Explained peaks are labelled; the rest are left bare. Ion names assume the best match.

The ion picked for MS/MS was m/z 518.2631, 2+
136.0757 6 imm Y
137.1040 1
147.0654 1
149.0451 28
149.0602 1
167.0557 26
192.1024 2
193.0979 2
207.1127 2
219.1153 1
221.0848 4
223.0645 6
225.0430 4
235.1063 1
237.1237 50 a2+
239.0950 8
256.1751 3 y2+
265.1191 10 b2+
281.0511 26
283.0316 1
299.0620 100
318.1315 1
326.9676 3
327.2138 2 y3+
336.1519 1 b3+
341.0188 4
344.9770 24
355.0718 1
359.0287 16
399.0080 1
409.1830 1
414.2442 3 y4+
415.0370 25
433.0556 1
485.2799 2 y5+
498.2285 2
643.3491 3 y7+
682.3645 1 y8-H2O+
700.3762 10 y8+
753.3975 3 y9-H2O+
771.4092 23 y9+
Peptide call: TYAGGTASATK[+8.0142]
P(correct): 0.99
Modified residues: a heavy SILAC label on K11; Monoisotopic mass: 1034.5124 Da; Share of listed intensity explained: 28%; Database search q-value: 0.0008; Precursor neutral mass: 1034.512 Da

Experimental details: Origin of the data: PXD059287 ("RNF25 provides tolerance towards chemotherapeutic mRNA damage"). The biological source of the sample is Homo sapiens. The sample: strain: HAP1; material: cells; dose: 5 µM; time: 4 hours; extract: diGly (ubiquitin remnant) peptide enrichment. Proteins were proteolysed with trypsin. Recorded with HCD fragmentation (instrument: Q Exactive Plus).